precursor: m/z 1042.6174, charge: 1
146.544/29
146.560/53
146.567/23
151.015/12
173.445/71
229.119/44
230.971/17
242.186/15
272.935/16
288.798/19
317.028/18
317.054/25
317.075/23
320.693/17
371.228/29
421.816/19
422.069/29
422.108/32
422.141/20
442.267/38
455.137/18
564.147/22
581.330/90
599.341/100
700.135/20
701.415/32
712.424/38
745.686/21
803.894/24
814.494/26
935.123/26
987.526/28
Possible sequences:
  EVIKELAQI | probable
  LDKLELQLA | unlikely
The fragments do not clearly separate these candidates.
Mods: none
Molecular formula: C47H83N11O15
Calculated mass: 1041.6070 Da
Error: +3.0 ppm
Intensity explained: 37%
Cleavages seen: 4 of 8
From protein: Protein phosphatase 1G (PPM1G, O15355)
Protein positions: 109-117
Protein's organism: Homo sapiens
Measured neutral mass: 1041.610 Da
Fragment ions, assuming the first:
146.544/29 [?]
146.560/53 [?]
146.567/23 [?]
151.015/12 [?]
173.445/71 [?]
229.119/44 [b2]
230.971/17 [?]
242.186/15 [?]
272.935/16 [?]
288.798/19 [?]
317.028/18 [?]
317.054/25 [?]
317.075/23 [?]
320.693/17 [?]
371.228/29 [internal IKE]
421.816/19 [?]
422.069/29 [?]
422.108/32 [?]
422.141/20 [?]
442.267/38 [internal KELA]
455.137/18 [?]
564.147/22 [?]
581.330/90 [b5-H2O]
599.341/100 [b5]
700.135/20 [?]
701.415/32 [y6]
712.424/38 [b6]
745.686/21 [?]
803.894/24 [?]
814.494/26 [?]
935.123/26 [?]
987.526/28 [?]

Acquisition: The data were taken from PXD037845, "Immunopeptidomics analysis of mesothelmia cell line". The sample was prepared from Homo sapiens. Protease: none. The mass spectrometer used for acquisition was Orbitrap Fusion.